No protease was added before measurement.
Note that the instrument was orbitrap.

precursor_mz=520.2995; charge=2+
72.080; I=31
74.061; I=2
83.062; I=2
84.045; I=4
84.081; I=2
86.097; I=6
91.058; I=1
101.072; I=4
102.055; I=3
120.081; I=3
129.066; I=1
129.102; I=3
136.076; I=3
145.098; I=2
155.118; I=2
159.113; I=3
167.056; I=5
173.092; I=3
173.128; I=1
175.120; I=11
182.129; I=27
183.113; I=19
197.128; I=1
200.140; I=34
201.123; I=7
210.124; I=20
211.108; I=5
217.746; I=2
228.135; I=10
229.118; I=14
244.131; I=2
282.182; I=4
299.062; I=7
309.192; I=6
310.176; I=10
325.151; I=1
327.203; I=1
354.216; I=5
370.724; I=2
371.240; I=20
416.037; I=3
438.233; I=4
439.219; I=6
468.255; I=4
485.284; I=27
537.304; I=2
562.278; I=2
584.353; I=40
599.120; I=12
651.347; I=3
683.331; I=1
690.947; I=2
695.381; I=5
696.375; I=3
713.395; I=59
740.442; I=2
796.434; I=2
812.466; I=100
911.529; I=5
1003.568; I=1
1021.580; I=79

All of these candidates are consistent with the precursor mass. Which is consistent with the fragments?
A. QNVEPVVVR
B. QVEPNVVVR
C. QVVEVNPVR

Answer: C
Matched b and y ions stand at 2 for A, 4 for B and 9 for C.

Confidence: very high
Fragment ions:
175.120,y1
371.240,y3
485.284,y4
584.353,y5
713.395,y6
812.466,y7
911.529,y8
228.135,b2
327.203,b3
354.216,y3-NH3
468.255,y4-NH3
695.381,y6-H2O
696.375,y6-NH3
210.124,b2-H2O
211.108,b2-NH3
309.192,b3-H2O
310.176,b3-NH3
438.233,b4-H2O
439.219,b4-NH3
537.304,b5-H2O
651.347,b6-H2O
101.072,a1
200.140,a2
197.128,PV internal
201.123,VE-CO internal
229.118,VE internal
72.080,immonium V
84.045,immonium E-H2O
102.055,immonium E